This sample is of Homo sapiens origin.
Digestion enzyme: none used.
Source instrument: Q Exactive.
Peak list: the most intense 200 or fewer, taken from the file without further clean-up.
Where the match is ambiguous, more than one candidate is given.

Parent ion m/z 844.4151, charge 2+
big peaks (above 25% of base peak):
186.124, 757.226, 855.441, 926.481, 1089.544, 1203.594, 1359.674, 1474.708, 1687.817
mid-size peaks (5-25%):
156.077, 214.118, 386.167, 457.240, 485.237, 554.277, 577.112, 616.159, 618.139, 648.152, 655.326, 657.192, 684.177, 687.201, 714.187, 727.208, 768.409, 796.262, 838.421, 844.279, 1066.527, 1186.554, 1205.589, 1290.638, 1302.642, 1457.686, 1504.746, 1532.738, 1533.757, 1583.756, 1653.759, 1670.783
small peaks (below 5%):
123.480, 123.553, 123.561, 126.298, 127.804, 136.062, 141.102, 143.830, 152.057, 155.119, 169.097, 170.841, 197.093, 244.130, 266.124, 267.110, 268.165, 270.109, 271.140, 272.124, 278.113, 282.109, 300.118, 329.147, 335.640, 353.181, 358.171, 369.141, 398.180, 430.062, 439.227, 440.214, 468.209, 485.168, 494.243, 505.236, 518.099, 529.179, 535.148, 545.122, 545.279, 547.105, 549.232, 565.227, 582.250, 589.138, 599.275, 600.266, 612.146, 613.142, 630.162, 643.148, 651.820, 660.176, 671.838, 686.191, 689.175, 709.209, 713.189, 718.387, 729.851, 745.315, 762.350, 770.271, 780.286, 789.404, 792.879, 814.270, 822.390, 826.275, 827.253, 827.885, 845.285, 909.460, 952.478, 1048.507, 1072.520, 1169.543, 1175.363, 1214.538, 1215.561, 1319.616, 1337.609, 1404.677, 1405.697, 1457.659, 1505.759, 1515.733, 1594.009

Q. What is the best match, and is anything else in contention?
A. NVDGVNYASITRNQH
Estimated confidence: almost certain

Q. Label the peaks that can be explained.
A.
- y1, 156.08
- y3, 398.18
- y4, 554.28
- y5, 655.33
- y6, 768.41
- y7, 855.44
- y8, 926.48
- y9, 1089.54
- y9++, 545.28
- y10, 1203.59
- y11, 1302.64
- y11++, 651.82
- y12, 1359.67
- y13, 1474.71
- b2, 214.12
- b3, 329.15
- b4, 386.17
- b5, 485.24
- b6, 599.28
- b7, 762.35
- b12, 1290.64
- b13, 1404.68
- b14, 1532.74
- y2-H2O, 266.12
- y2-NH3, 267.11
- y7-NH3, 838.42
- y8-NH3, 909.46
- y9-NH3, 1072.52
- y10-NH3, 1186.55
- y12-NH3++, 671.84
- y13-NH3, 1457.69
- b2-NH3, 197.09
- b4-NH3, 369.14
- b5-NH3, 468.21
- b6-NH3, 582.25
- b7-NH3, 745.32
- b14-NH3, 1515.73
- a2, 186.12
- a4, 358.17
- a5, 457.24
- a14, 1504.75
- parent, 1687.82
- int GVN, 271.14
- int VDG, 272.12
- int NY, 278.11
- a14 13C, 1505.76

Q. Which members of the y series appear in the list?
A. y1, y3, y4, y5, y6, y7, y8, y9, y10, y11, y12 and y13.

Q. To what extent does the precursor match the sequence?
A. The calculated m/z equals 844.4110; accordingly, the error equals +4.9 ppm.

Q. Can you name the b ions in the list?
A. b2, b3, b4, b5, b6, b7, b12, b13 and b14.

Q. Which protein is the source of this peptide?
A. Cathepsin Z (CTSZ, Q9UBR2), residues 70 to 84.